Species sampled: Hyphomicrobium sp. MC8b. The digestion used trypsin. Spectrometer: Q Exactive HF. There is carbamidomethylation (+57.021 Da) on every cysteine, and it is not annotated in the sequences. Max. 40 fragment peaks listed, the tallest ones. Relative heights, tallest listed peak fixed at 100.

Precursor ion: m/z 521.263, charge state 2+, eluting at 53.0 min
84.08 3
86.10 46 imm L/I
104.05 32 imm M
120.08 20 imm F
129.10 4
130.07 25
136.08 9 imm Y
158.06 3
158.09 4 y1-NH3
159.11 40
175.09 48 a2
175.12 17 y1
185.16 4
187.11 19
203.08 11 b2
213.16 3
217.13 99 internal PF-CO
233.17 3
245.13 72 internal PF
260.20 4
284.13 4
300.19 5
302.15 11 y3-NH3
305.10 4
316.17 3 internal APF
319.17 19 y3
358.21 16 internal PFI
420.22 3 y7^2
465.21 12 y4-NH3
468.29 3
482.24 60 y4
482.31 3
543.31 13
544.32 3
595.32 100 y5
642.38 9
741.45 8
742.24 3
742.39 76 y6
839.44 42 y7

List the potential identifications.
MAPFIYGSR
Conf.: almost certain, 99%
Not ruled out: -
Probably co-isolated: SVIVVGPELK (2+), giving 187.11 (b2); 260.20 (y2); 300.19 (b3); 543.31 (y5); 642.38 (y6); 741.45 (y7)